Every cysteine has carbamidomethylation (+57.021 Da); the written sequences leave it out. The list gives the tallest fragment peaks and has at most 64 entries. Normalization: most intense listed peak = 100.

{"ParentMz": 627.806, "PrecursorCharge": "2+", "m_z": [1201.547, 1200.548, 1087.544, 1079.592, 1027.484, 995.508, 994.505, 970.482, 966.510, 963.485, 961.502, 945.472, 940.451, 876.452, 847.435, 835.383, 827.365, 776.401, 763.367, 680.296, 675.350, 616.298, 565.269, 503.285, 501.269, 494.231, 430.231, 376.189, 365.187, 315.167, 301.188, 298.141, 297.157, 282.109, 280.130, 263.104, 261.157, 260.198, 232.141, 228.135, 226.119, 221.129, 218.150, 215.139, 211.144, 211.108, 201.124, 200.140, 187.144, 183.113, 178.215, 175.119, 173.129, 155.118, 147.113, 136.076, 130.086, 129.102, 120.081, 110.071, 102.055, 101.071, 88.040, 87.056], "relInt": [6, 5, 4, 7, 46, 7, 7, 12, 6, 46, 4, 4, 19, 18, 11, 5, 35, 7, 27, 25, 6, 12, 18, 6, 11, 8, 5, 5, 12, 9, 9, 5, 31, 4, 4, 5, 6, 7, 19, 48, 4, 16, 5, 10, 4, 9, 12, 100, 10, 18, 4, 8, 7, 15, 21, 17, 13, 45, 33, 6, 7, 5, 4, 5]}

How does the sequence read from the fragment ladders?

The precursor has m/z 627.806 and charge 2+, which gives a neutral mass of 1253.597 Da.

y ions in order from the C-terminus, measured from water plus a proton (19.018):
y1 147.113: +128.095 = K
y2 218.150: +71.037 = A
y3 365.187: +147.037 = M(+15.99)
y4 494.231: +129.044 = E
y5 565.269: +71.038 = A
y6 680.296: +115.027 = D
y7 827.365: +147.069 = F
y8 940.451: +113.086 = L/I
y9 1027.484: +87.033 = S
Mass difference, last y ion to MH+: 227.12 = possibly A + R, or L/I + N, or Q + V (order not shown)

b-ion ladder, read starting at the N-terminus, from a single proton (1.007):
b2 228.135: +227.128 = possibly A + R, or L/I + N, or Q + V (order not shown)
b3 315.167: +87.032 = S

That gives [gap 227.128]SLFDAEM[Oxidation]AK; these steps do not settle the rest. L = Leu or Ile.

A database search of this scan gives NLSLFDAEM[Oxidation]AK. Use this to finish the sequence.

- NL: calculated 227.127, observed 227.128
Calculated mass 1253.596 Da; observed 1253.597 Da.

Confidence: confident
Peak assignments:
* 87.056 = a1+
* 88.040 = immonium D
* 102.055 = immonium E
* 120.081 = immonium F
* 129.102 = y1-H2O+
* 130.086 = y1-NH3+
* 147.113 = y1+
* 200.140 = a2+
* 201.124 = y2-NH3+
* 211.108 = b2-NH3+
* 218.150 = y2+
* 228.135 = b2+
* 261.157 = internal LF
* 263.104 = internal FD
* 297.157 = b3-H2O+
* 298.141 = b3-NH3+
* 301.188 = y3-CH4SO+
* 315.167 = b3+
* 365.187 = y3+
* 376.189 = internal LFD
* 430.231 = y4-CH4SO+
* 494.231 = y4+
* 501.269 = y5-CH4SO+
* 565.269 = y5+
* 616.298 = y6-CH4SO+
* 680.296 = y6+
* 763.367 = y7-CH4SO+
* 827.365 = y7+
* 876.452 = y8-CH4SO+
* 940.451 = y8+
* 963.485 = y9-CH4SO+
* 1027.484 = y9+